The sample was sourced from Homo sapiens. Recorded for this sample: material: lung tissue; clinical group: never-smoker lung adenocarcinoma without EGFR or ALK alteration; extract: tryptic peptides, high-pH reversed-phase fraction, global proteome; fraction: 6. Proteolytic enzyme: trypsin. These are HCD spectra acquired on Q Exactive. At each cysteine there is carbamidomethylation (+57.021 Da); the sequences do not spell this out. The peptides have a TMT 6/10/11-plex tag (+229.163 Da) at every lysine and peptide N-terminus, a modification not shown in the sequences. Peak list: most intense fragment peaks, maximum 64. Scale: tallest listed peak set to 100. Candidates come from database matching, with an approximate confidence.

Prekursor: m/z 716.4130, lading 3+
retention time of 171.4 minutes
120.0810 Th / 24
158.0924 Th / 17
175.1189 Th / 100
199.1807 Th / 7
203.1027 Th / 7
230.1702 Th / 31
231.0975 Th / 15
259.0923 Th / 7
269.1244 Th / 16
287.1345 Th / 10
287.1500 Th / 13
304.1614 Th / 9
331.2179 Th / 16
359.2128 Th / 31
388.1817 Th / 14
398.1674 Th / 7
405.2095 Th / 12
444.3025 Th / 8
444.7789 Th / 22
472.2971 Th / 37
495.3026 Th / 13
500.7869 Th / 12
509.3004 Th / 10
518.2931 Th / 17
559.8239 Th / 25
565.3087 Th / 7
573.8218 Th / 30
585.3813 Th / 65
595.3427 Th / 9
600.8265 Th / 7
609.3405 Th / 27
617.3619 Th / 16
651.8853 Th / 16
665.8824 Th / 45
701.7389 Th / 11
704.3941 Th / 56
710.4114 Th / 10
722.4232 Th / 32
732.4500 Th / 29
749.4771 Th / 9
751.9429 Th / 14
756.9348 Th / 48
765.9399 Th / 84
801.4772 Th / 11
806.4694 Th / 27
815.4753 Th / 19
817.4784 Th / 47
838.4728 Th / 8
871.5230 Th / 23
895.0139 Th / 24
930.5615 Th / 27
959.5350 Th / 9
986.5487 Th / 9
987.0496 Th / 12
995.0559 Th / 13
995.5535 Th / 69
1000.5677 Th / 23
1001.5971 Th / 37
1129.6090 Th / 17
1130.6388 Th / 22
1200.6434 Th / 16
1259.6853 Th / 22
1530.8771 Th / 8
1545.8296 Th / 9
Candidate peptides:
  ELLFREEALLSVLTER: 0.99
Mods: only the fixed ones; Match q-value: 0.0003; From protein: 5-oxoprolinase (OPLAH, O14841); Position in protein: 1183-1198; Species: Homo sapiens; Precursor neutral mass: 2146.217 Da
Labelled peaks:
| m/z | ion |
|---|---|
| 175.1189 | y1 |
| 765.9399 | b11²⁺ |
| 585.3813 | b3 |
| 704.3941 | y6 |
| 756.9348 | b11-H2O²⁺ |
| 817.4784 | y7 |
| 665.8824 | b9²⁺ |
| 472.2971 | b2 |
| 1001.5971 | y9 |
| 722.4232 | b10²⁺ |
| 230.1702 | whole tag |
| 359.2128 | b1 |
| 573.8218 | b7²⁺ |
| 732.4500 | b4 |
| 806.4694 | b12-H2O²⁺ |
| 609.3405 | b8²⁺ |
| 930.5615 | y8 |
| 895.0139 | y15²⁺ |
| 120.0810 | imm F |
| 1000.5677 | b6-NH3 |
| 871.5230 | b5-NH3 |
| 444.7789 | b5²⁺ |
| 1259.6853 | y11 |
| 1130.6388 | y10 |
| 815.4753 | b12²⁺ |
| 158.0924 | y1-NH3 |
| 1129.6090 | b7-NH3 |
| 518.2931 | y4 |
| 1200.6434 | b8-NH3 |
| 617.3619 | y5 |
| 331.2179 | a1 |
| 231.0975 | int TE |
| 388.1817 | y3-NH3 |
| 405.2095 | y3 |
| 500.7869 | b6-NH3²⁺ |
| 710.4114 | p-H2O³⁺ |
| 287.1345 | y2-NH3 |
| 509.3004 | b6²⁺ |
| 304.1614 | y2 |
| 1545.8296 | y13-NH3 |
| 838.4728 | y14²⁺ |
| 1530.8771 | b11 |
| 444.3025 | a2 |
| 600.8265 | b8-NH3²⁺ |
| 203.1027 | int TE-CO |
| 565.3087 | b7-NH3²⁺ |
| 259.0923 | int EE |